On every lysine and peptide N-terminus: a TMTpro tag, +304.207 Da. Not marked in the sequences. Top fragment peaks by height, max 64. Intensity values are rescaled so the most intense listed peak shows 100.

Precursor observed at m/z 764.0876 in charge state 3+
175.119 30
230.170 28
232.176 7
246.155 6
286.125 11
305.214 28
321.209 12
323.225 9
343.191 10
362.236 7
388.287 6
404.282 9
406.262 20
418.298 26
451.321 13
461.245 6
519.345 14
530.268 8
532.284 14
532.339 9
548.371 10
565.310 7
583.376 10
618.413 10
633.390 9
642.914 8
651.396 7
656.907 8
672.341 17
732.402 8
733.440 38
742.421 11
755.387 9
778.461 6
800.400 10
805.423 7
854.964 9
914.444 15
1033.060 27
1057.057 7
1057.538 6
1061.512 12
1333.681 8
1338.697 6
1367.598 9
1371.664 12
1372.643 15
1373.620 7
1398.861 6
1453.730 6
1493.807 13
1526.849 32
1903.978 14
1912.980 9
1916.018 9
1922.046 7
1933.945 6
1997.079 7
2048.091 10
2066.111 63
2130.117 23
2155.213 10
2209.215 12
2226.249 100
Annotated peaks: 175.119 = y1, 246.155 = y2, 461.245 = y4, 532.284 = y5, 406.262 = b1, 519.345 = b2, 618.413 = b3, 733.440 = b4, 583.376 = b5²⁺, 656.907 = b6²⁺, 672.341 = y7-CH4SO, 800.400 = y8-CH4SO, 914.444 = y9-CH4SO, 1061.512 = y10-CH4SO, 1493.807 = y11-CH4SO, 305.214 = whole tag
Candidates:
#1 TLVDKFNQGM(+15.99)ANTAR, 0.99
Mods: oxidation on M10
Molecular formula: C86[13C]14H166N24[15N]4O30S
Calculated mass: 2289.2396 Da
Bonds covered: 10 of 14
Protein's organism: Mus musculus
Order taken from the database: N7-M10, N12-T13

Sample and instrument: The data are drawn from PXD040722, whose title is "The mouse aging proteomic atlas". The analysed material came from Mus musculus. The sample: strain: C57BL/6J; genotype: wild type; mixed in run: ages 6, 15, 24 and 30 months. The digest was prepared with trypsin. Note that the instrument was Orbitrap Fusion Lumos.